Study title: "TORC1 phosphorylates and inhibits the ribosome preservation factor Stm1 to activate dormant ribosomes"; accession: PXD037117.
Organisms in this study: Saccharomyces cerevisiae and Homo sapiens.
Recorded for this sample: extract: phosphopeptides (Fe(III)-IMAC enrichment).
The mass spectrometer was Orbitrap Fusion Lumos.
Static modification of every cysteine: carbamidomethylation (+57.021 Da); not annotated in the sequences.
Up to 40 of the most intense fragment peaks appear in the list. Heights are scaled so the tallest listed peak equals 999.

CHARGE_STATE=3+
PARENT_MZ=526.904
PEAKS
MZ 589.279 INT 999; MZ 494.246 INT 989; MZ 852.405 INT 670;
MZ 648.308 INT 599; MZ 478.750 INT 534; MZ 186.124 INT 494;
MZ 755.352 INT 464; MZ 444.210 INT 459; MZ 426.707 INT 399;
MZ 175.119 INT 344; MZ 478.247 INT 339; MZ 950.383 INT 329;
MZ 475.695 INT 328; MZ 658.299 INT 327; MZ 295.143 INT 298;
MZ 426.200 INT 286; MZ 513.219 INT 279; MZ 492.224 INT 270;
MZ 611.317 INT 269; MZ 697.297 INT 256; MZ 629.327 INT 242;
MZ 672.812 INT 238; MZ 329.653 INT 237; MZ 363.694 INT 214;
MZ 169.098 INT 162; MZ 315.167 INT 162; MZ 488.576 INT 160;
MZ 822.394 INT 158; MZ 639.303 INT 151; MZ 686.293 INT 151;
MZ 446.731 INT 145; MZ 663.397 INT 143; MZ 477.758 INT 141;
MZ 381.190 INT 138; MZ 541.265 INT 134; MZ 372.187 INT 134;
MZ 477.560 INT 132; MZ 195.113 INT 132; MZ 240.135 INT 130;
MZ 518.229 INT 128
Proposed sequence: GKGEKEPPS(ph)PGMER (near certain)
Elemental formula: C62H104N19O25PS; Monoisotopic mass: 1577.6909 Da; Bonds covered: 7 of 13; Observed mass: 1577.690 Da; Order not shown by the fragments: G1-K2, G3-E4, K5-E6, P8-S9, G11-E13
Marked peaks:
ion	m/z
y1+	175.119
y4+	492.224
y5+	589.279
y5++	295.143
y8+	950.383
y8++	475.695
y12++	697.297
b2+	186.124
b4+	372.187
b6+	629.327
b6++	315.167
b7++	363.694
y6-H3PO4+	658.299
y6-H3PO4++	329.653
y7-H3PO4+	755.352
y8-H3PO4+	852.405
y8-H3PO4++	426.707
y12-H3PO4++	648.308
b2-NH3+	169.098
b6-H2O+	611.317
b9-H3PO4++	446.731
parent-H3PO4+++	494.246
int. PP	195.113
int. GEKE	444.210